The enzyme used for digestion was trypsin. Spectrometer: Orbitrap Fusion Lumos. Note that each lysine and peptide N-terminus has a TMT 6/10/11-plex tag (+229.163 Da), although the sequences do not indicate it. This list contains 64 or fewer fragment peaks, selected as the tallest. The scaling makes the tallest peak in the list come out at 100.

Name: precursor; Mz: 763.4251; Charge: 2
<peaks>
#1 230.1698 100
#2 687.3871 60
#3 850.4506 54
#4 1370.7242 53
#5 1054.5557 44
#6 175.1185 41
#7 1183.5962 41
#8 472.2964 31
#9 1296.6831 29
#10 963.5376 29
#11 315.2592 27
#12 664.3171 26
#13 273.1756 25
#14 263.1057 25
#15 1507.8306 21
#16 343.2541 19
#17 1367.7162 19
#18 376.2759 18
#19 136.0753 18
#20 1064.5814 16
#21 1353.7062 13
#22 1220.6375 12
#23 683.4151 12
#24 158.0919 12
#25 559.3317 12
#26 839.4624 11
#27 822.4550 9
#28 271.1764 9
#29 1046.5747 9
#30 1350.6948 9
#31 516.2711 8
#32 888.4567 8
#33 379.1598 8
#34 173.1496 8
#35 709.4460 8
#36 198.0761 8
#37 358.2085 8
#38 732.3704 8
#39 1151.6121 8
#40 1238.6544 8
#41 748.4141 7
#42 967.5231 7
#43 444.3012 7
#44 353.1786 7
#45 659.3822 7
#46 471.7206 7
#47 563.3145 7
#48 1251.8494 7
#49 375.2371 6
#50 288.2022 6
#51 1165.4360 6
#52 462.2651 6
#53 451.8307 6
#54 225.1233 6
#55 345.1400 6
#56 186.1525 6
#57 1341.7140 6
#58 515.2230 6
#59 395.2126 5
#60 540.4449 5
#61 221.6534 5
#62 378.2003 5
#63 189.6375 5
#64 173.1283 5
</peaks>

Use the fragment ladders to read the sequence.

The 2+ precursor ion, m/z 763.4251, has neutral mass 1524.836 Da.

y ladder, starting at 19.018 for water plus a proton, read from the C-terminus:
y1 175.1185: +156.1007 = R
y2 288.2022: +113.0837 = L/I
y3 375.2371: +87.0349 = S
y4 462.2651: +87.0280 = S
y5 563.3145: +101.0494 = T
y7 839.4624: +276.1479 = possibly L/I + Y
y8 967.5231: +128.0607 = Q
y9 1054.5557: +87.0326 = S
y10 1183.5962: +129.0405 = E
The whole peptide (MH+) lies 342.25 above the last y ion, matching L/I with the terminal +229.16

From the N-terminus, the b series, with one proton (1.007) as its origin:
b1 343.2541: +342.2468 = L/I with the terminal +229.16
b2 472.2964: +129.0423 = E
b3 559.3317: +87.0353 = S
b4 687.3871: +128.0554 = Q
b5 850.4506: +163.0635 = Y
b6 963.5376: +113.0870 = L/I
b7 1064.5814: +101.0438 = T
b8 1151.6121: +87.0307 = S
b9 1238.6544: +87.0423 = S
The gap from the last b ion to the whole peptide (MH+, less water) is 269.18, which corresponds to possibly L/I + R

Spectrum assigned to LESQYLTSSLR (calc. 1524.835 Da). Caveat: nothing in these steps tells L from I.

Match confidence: confident
Annotated peaks: y1+ (175.1185); y2+ (288.2022); y3+ (375.2371); y4+ (462.2651); y5+ (563.3145); y7+ (839.4624); y8+ (967.5231); y9+ (1054.5557); y10+ (1183.5962); b1+ (343.2541); b2+ (472.2964); b3+ (559.3317); b4+ (687.3871); b5+ (850.4506); b6+ (963.5376); b7+ (1064.5814); b8+ (1151.6121); b9+ (1238.6544); y1-NH3+ (158.0919); y2-NH3+ (271.1764); y3-NH3+ (358.2085); b7-H2O+ (1046.5747); b9-H2O+ (1220.6375); a1+ (315.2592); a2+ (444.3012); a5+ (822.4550); int. ESQ (345.1400); int. YLT (378.2003); int. SQY (379.1598); immonium Y (136.0753); whole tag (230.1698)